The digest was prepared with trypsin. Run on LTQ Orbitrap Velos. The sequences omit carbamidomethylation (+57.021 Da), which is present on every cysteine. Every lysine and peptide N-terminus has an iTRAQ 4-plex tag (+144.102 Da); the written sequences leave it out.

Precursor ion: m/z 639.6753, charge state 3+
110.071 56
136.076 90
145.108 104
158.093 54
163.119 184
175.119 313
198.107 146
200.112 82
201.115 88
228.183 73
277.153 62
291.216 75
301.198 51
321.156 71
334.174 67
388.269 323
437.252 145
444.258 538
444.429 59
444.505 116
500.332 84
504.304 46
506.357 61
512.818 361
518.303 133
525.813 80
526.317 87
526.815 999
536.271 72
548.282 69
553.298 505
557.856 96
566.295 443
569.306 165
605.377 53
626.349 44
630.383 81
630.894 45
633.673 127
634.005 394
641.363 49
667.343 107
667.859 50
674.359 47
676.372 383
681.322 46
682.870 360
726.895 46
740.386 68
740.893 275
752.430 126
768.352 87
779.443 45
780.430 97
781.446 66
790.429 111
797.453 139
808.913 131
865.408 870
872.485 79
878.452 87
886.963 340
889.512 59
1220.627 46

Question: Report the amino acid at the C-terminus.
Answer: Arginine, R.

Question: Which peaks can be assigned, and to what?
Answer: 175.12 -> y1; 437.25 -> y3; 566.30 -> y4; 681.32 -> y5; 768.35 -> y6; 865.41 -> y7; 569.31 -> y8^2; 682.87 -> y10^2; 740.39 -> y11^2; 808.91 -> y12^2; 553.30 -> b3; 277.15 -> b3^2; 667.34 -> b4; 334.17 -> b4^2; 780.43 -> b5; 526.82 -> b6^2; 676.37 -> b9^2; 740.89 -> b10^2; 790.43 -> b11^2; 158.09 -> y1-NH3; 321.16 -> y2-NH3; 548.28 -> y4-H2O; 674.36 -> y10-NH3^2; 536.27 -> b3-NH3; 518.30 -> b6-NH3^2; 667.86 -> b9-NH3^2; 752.43 -> a5; 633.67 -> precursor-H2O^3; 634.01 -> precursor-NH3^3; 500.33 -> NIK internal; 110.07 -> imm H; 136.08 -> imm Y; 145.11 -> intact tag; 781.45 -> b5 isotope

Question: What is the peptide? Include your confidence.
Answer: RHDNIKPSDEVYR
Est. probability: 99%

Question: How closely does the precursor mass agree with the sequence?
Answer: Using the theoretical m/z of 639.6775, one obtains an error of -3.5 ppm.

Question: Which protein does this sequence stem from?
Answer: Pre-mRNA-processing factor 39 (PRPF39, Q86UA1), residues 141 to 153.

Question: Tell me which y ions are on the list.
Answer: y1, y3, y4, y5, y6, y7, y8, y10, y11 and y12.